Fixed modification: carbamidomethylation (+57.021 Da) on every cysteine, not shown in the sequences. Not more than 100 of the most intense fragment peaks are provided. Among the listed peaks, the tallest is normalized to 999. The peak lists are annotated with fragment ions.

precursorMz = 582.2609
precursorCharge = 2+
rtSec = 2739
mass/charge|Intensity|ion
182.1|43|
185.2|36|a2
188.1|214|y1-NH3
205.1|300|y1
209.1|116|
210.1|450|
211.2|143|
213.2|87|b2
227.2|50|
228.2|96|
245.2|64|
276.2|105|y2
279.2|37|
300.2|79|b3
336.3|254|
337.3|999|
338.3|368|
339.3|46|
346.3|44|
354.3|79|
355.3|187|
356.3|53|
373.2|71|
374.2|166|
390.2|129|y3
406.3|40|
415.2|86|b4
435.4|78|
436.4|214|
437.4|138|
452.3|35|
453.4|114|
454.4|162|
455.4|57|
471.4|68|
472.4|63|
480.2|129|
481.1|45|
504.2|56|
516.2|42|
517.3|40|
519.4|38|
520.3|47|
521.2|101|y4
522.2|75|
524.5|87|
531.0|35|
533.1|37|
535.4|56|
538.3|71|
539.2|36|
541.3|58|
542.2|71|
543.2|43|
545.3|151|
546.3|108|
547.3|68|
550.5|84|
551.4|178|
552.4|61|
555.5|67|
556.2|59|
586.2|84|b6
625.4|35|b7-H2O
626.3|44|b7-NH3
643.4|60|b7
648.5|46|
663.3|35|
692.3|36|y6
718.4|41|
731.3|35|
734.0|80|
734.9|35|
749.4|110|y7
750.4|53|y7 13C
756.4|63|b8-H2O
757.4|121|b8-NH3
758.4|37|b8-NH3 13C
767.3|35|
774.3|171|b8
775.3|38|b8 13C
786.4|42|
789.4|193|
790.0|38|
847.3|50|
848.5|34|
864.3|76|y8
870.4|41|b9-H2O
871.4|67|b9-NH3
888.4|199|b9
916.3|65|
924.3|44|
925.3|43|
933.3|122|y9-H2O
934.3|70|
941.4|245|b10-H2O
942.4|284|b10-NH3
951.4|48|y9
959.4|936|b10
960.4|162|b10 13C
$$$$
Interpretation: IVSDGNGMNAW, 99%
Share of listed intensity explained: 38%
Bonds covered: 9 of 10
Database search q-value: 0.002
Precursor neutral mass: 1162.507 Da
Termini: one end was not made by the enzyme
Order taken from the database: I1-V2

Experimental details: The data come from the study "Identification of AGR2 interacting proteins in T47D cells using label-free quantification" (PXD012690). The sample analysed here came from Homo sapiens. Experimental condition: strain: T47D; material: cell lysate pull-down eluate; medium: DMEM high glucose with 10% fetal bovine serum. The protease used was trypsin. The mass spectrometer used was LTQ Orbitrap Velos, with CID as the fragmentation method. Low-resolution MS/MS; allow 0.5 m/z on fragment masses.